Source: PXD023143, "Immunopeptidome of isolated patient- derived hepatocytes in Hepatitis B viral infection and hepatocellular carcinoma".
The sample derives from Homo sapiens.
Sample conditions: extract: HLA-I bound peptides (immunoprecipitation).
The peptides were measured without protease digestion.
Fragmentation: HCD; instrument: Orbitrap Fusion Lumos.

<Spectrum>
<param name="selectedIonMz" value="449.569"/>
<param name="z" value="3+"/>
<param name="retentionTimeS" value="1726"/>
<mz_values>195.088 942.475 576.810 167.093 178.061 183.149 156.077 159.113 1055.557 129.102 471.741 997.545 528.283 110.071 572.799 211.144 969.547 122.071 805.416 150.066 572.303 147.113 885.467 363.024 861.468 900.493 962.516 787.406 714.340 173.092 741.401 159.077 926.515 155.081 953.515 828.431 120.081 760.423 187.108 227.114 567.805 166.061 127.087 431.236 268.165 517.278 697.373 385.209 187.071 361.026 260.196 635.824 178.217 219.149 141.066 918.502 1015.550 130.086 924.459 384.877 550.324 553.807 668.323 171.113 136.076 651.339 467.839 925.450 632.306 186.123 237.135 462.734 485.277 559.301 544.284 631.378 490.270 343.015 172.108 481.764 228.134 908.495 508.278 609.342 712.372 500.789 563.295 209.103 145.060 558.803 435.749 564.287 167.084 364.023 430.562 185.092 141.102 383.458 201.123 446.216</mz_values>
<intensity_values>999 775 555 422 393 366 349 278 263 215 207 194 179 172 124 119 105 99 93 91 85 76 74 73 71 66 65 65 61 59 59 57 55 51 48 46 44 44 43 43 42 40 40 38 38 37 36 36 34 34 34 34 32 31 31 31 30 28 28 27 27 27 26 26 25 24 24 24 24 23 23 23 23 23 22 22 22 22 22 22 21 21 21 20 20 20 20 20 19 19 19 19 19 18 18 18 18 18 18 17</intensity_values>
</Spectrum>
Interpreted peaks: H immonium 110.071, int GS 145.060, int TA-H2O 155.081, y1 156.077, a2 167.093, int LG 171.113, int TA 173.092, int PL-CO 183.149, b2 195.088, y2-H2O 209.103, int PL 211.144, y2 227.114, int LGG 228.134, int PLG 268.165, y12(3+) 384.877, y12(3+) iso1 385.209, y13(3+) 430.562, y10-H2O(2+) 462.734, y10(2+) 471.741, y11(2+) 528.283, y12-H2O(2+) 567.805, y12(2+) 576.810, y7 741.401, y8 828.431, y10-H2O 924.459, y10-NH3 925.450, y10 942.475, y11 1055.557
Assignment: GHPLGGSGSRITAH (99%)
PTMs: none | Molecular formula: C56H91N21O18 | Monoisotopic mass: 1345.6851 Da | Explained intensity: 57% | Bonds covered: 8 of 13 | Protein match: 3-ketoacyl-CoA thiolase, mitochondrial (ACAA2, P42765) | Taxon: Homo sapiens | Residues the ladder does not order: G8-T12